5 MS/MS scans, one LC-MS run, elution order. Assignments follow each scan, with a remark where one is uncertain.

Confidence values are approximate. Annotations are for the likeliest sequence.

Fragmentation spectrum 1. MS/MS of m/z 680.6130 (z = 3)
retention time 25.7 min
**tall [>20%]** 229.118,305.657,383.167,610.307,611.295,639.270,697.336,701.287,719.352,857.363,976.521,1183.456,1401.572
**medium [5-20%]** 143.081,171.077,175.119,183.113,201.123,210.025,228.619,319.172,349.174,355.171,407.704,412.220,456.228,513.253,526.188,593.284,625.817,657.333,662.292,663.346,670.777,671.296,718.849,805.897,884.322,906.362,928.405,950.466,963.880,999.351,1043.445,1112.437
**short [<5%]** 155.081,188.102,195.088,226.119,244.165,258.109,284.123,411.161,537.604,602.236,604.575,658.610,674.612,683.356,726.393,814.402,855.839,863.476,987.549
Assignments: y1 +R 175.119, y3 +SG 319.172, y4 +H 456.228, y4²⁺ 228.619, y5 +G 513.253, y6 +P 610.307, y6²⁺ 305.657, y7 +S 697.336, y7²⁺ 349.174, y8 +C(cam) 857.363, y9 +A 928.405, y10 +D 1043.445, y11²⁺ +C(cam) 602.236, y13 +PT 1401.572, y13²⁺ 701.287, y16²⁺ +DGH 855.839, y17²⁺ +T 906.362, y17³⁺ 604.575, y18²⁺ +D 963.880, b2 +LD 229.118, b6 639.270, b10 1112.437, b11 +A 1183.456, y6-NH3 593.284, a2 201.123, prec-H2O³⁺ 674.612, PG internal 155.081, GH internal 195.088, TDGH internal 411.161
Candidates, best first:
* LDTDGHPTC(cam)DAC(cam)SPGHSGR: almost certain
Theoretical neutral mass: 2038.8221 Da | Error: -2.4 ppm | Stretches of unproven order: D4-H6, P7-T8, S17-G18

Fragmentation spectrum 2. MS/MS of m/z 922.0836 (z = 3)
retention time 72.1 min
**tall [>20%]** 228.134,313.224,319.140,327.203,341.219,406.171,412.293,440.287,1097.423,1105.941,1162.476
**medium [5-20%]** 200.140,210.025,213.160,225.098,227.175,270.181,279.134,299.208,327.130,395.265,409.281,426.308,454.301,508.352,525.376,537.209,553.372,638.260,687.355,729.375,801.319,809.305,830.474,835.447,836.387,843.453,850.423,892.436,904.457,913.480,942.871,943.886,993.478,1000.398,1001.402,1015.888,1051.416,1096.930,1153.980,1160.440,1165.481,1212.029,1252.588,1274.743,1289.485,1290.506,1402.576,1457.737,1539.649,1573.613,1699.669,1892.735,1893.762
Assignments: y2 +HY 319.140, y3 +S 406.171, y4 +M 537.209, y5 +T 638.260, y6 +Y 801.319, y9 +NNM 1160.440, y10 +E 1289.485, y11 +L 1402.576, y12 +H 1539.649, y13 +C(cam) 1699.669, y15²⁺ +GQ 942.871, y16²⁺ +D 1000.398, y18²⁺ +PN 1105.941, y19²⁺ +L 1162.476, y20²⁺ +V 1212.029, b3 +LGG 228.134, b4 +I 341.219, b5 +V 440.287, b6 +L 553.372, y18-H2O²⁺ 1096.930, y18-NH3²⁺ 1097.423, y19-NH3²⁺ 1153.980, b14-NH3 1457.737, b14-NH3²⁺ 729.375, b16-H2O²⁺ 850.423, a3 200.140, a4 313.224, a5 412.293, a6 525.376, IV internal 213.160, SH internal 225.098, GIV internal 270.181, PND internal 327.130, GGIV internal 327.203
Candidates, best first:
* LGGIVLPNDGQC(cam)HLENNMYTMSHY picked at isotope +1: highly likely
Theoretical neutral mass: 2762.2251 Da | Stretches of unproven order: L1-G3, P7-N8, G10-Q11, N16-M18, H23-Y24

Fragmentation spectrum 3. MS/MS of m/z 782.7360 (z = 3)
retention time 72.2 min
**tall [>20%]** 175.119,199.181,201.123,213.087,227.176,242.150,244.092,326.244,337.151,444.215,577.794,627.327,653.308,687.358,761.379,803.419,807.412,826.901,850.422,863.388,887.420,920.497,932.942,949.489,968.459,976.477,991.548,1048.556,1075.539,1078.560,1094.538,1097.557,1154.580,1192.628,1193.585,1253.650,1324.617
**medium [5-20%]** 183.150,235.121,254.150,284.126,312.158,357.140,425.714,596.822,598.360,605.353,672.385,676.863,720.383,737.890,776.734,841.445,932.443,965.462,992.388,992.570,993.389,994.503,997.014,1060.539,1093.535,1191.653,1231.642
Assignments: y1 +R 175.119, y5 653.308, y7 +PH 887.420, y7²⁺ 444.215, y9 +PL 1097.557, y10 +G 1154.580, y10²⁺ 577.794, y11 +V 1253.650, y11²⁺ 627.327, y12²⁺ +V 676.863, y15²⁺ +SEL 841.445, y18²⁺ +PN(deam)V 997.014, b11 1192.628, b3-NH3 337.151, b8-H2O 863.388, b9-H2O 976.477, b10-H2O 1075.539, b12-H2O 1231.642, prec-H2O³⁺ 776.734, VGP internal 254.150, PN(deam)V internal 312.158
Candidates, best first:
* QPQPN(deam)VSELVVGPLPHPSYMR: more likely than not
* Q(deam)PQPNVSELVVGPLPHPSYMR: less likely

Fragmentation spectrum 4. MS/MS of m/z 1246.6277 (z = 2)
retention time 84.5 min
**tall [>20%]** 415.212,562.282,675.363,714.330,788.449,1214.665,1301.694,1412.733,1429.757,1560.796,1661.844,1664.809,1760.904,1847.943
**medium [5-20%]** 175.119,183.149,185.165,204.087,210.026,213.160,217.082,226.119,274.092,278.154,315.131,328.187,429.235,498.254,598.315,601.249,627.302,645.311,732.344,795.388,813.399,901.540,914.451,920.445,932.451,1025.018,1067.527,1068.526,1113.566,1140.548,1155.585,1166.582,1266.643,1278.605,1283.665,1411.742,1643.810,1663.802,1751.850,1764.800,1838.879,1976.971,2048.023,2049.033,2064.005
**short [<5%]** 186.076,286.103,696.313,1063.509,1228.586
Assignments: y2 +MK 278.154, y3 +H 415.212, y4 +F 562.282, y5 +L 675.363, y6 +L 788.449, y7 +I 901.540, y10 +PTD 1214.665, y11 +S 1301.694, y12 +Q 1429.757, y13 +M 1560.796, y14 +T 1661.844, y15 +V 1760.904, y16 +S 1847.943, y17 +E 1976.971, y18 +S 2064.005, y20²⁺ +DT 1140.548, b2 +VL 213.160, b3 +D 328.187, b4 +T 429.235, b6 +SE 645.311, b7 +S 732.344, b9 +VT 932.451, b10 +M 1063.509, y12-H2O 1411.742, y12-NH3 1412.733, b5-H2O 498.254, b6-H2O 627.302, b7-H2O 714.330, b8-H2O 813.399, b9-H2O 914.451, a2 185.165, DT internal 217.082
Candidates, best first:
* VLDTSESVTMQSPTDILLFHMK: almost certain
Theoretical neutral mass: 2491.2338 Da | Error: +2.8 ppm | Stretches of unproven order: V1-L2, P13-D15, M21-K22

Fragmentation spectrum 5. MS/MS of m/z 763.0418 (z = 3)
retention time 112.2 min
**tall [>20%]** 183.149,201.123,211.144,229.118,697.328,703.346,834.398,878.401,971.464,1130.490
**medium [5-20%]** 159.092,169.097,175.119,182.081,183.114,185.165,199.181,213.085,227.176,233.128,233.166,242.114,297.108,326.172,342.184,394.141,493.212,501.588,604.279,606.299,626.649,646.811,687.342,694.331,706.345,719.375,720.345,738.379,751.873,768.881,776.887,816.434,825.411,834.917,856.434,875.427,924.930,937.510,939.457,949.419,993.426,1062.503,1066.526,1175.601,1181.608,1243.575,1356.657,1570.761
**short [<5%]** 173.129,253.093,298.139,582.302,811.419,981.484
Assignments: y1 +Y 182.081, y2 +N(deam) 297.108, y5 +HFL 694.331, y7 +PS 878.401, y8 +D 993.426, y9 +H 1130.490, y10 +I 1243.575, y11 +L 1356.657, y13 +DV 1570.761, y15²⁺ +MF 924.930, y16²⁺ +I 981.484, b2 +DL 229.118, b3 +P 326.172, b16²⁺ 939.457, y12-H2O²⁺ 719.375, y13-H2O²⁺ 776.887, a2 201.123, PIM internal 342.184, MFD internal 394.141, MFDV internal 493.212, PSHFL internal 582.302, PIMFD internal 604.279, PSHFLN(deam) internal 697.328, PIMFDV internal 703.346
Candidates, best first:
* DLPIMFDVLIHDPSHFLN(deam)Y: almost certain
Theoretical neutral mass: 2286.1031 Da | Error: +0.2 ppm | Stretches of unproven order: D1-L2, M5-F6, D7-V8, P13-S14, H15-F16

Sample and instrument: Organism of origin: Homo sapiens. Experimental condition: material: lung tissue; clinical group: adjacent non-malignant lung tissue; method: nanoLC-MS/MS, Q Exactive Plus, data-dependent, label-free. Dissociation method: HCD.